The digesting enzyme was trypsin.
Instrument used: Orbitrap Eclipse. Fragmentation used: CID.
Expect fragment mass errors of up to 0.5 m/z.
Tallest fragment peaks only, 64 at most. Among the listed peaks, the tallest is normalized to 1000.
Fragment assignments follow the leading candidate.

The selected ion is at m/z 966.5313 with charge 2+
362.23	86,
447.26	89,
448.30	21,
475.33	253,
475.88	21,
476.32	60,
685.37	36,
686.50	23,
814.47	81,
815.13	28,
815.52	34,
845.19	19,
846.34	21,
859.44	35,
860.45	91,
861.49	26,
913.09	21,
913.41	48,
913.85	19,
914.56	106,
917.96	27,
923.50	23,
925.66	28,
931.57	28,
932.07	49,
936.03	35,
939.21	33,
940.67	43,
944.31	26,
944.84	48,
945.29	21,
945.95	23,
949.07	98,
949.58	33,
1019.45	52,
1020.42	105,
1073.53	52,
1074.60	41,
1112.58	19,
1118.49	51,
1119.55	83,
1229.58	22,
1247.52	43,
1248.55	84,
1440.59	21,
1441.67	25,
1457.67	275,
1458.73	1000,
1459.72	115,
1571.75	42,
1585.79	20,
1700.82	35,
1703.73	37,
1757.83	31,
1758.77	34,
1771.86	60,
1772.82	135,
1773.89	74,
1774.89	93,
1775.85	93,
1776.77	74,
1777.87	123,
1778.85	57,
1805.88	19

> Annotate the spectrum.
b1 (362.23) | a2 (447.26) | b2 (475.33) | b4 (685.37) | b5 (814.47) | y8 (859.44) | b6 (913.41) | y9 (1019.45) | b7 (1073.53) | b7 isotope (1074.60) | y10 (1118.49) | y11-H2O (1229.58) | y11 (1247.52) | y13-NH3 (1440.59) | y13 (1457.67) | b12 (1585.79) | b14 (1757.83) | b14 isotope (1758.77)

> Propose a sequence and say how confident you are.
{"[TMTpro]-GIPLEVC[Carbamidomethyl]PTSNIATR": "99%"}

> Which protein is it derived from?
Adenosine deaminase (KY5_5817, A0A291QHB6), residues 253 to 267.

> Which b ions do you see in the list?
b1, b2, b4, b5, b6, b7, b12 and b14.